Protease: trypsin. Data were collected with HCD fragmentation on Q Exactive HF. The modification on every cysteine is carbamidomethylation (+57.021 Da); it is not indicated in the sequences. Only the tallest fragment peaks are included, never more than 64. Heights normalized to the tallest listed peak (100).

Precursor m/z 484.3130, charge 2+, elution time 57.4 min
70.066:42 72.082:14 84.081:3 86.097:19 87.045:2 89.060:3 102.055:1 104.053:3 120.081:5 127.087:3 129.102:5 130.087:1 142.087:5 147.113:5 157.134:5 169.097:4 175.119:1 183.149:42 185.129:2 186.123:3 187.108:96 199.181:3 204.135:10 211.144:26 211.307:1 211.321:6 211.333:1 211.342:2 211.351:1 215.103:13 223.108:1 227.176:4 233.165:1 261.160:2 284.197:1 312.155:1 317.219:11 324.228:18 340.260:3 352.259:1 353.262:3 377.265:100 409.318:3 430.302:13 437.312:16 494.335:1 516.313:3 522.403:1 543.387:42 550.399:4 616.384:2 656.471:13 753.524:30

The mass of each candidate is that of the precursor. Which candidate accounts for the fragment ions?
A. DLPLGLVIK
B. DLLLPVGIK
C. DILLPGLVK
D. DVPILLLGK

D

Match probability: 0.99
Labelled peaks: [(70.066, "imm P"), (72.082, "imm V"), (84.081, "imm K-NH3"), (86.097, "imm L/I"), (129.102, "y1-H2O"), (130.087, "y1-NH3"), (147.113, "y1"), (183.149, "int. PI-CO"), (186.123, "y2-H2O"), (187.108, "a2"), (199.181, "int. IL-CO"), (204.135, "y2"), (211.144, "int. PI"), (215.103, "b2"), (227.176, "int. IL"), (284.197, "int. LLG"), (312.155, "b3"), (317.219, "y3"), (324.228, "int. PIL"), (340.260, "int. ILL"), (377.265, "y7 2+"), (430.302, "y4"), (437.312, "int. PILL"), (543.387, "y5"), (550.399, "int. PILLL"), (656.471, "y6"), (753.524, "y7")]